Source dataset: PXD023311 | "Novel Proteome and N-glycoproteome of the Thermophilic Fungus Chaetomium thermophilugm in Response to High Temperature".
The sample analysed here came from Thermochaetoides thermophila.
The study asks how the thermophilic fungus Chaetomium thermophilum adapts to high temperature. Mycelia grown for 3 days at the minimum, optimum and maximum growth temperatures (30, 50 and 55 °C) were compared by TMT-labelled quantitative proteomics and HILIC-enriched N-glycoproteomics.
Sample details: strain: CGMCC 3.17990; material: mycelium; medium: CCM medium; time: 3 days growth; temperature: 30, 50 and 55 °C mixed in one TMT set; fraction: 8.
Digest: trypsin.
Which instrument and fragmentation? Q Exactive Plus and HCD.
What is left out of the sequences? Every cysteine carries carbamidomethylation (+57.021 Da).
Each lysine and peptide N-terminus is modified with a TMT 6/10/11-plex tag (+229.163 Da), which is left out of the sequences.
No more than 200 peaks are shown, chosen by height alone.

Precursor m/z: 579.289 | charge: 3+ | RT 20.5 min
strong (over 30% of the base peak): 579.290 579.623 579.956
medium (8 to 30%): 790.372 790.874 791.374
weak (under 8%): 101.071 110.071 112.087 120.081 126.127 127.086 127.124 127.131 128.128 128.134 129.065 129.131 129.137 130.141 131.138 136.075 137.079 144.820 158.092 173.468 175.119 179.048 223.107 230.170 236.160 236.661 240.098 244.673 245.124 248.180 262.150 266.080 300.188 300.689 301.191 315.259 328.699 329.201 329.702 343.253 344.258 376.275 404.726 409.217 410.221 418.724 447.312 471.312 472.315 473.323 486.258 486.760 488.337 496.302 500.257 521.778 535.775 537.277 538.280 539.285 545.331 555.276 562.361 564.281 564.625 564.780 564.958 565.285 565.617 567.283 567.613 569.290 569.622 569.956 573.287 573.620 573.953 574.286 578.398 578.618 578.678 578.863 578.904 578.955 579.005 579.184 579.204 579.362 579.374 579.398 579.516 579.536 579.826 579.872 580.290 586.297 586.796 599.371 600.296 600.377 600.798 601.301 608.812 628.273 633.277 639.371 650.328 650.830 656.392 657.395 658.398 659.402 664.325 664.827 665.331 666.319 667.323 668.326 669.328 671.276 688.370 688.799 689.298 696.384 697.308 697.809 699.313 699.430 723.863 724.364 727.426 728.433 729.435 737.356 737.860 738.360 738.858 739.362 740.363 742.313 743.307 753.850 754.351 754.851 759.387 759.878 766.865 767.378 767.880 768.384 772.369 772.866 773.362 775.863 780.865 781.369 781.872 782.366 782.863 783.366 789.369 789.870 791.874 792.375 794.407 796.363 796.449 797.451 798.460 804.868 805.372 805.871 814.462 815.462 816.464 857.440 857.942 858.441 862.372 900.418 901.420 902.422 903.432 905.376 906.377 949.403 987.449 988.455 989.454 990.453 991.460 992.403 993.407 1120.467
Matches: unknown
Neutral mass: 1734.845 Da